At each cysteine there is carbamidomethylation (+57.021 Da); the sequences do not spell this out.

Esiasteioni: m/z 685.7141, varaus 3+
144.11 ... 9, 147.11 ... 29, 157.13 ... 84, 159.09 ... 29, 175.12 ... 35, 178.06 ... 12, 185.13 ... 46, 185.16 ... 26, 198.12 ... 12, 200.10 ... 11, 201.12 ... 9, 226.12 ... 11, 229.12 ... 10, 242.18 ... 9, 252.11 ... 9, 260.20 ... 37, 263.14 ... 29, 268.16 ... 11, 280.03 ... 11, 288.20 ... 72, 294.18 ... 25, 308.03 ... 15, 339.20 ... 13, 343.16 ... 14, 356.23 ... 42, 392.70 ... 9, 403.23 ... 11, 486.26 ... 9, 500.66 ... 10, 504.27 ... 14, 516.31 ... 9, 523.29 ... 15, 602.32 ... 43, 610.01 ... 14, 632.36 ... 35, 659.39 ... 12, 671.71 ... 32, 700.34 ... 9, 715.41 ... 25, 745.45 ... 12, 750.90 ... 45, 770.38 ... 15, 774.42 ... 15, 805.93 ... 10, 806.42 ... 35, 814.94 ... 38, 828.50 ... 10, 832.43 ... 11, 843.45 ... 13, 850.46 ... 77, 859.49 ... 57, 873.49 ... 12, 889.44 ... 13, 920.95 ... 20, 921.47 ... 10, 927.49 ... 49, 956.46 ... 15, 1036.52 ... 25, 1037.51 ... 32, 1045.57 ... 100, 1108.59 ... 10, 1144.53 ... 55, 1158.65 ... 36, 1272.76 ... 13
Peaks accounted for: 1045.57 [y8] | 850.46 [y14^2+] | 859.49 [y7] | 750.90 [y12^2+] | 356.23 [b3] | 814.94 [y13^2+] | 260.20 [y2] | 1158.65 [y9] | 806.42 [y13-NH3^2+] | 632.36 [y5] | 147.11 [y1] | 159.09 [immonium W] | 523.29 [y8^2+] | 343.16 [NDL internal] | 610.01 [y15^3+] | 504.27 [y4] | 339.20 [b3-NH3] | 745.45 [y6] | 200.10 [AQ internal] | 805.93 [y13-H2O^2+] | 229.12 [DL internal] | 242.18 [y2-H2O] | 486.26 [y4-H2O] | 201.12 [DL-CO internal] | 392.70 [b7^2+]
Match: (+43.01)-ALKAQNDLIWNIKDELK
Est. probability: 0.95
Close rivals: ALK(+43.01)AQNDLIWNIKDELK (0.05)
Too few site-determining ions to place the modification firmly.
Precursor mass error: +2.2 ppm | Organism: Homo sapiens | Measured neutral mass: 2054.120 Da

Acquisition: organism=Homo sapiens. Nuclear extracts pulled down with allele-specific DNA baits, dimethyl labelled or label-free, digested; nanoLC-MS/MS on Q Exactive. Nuclear proteome by FASP and strong anion exchange fractionation, 4 h gradient. The sample: strain: LoVo. The digesting enzyme was trypsin. Peptides were fragmented with HCD.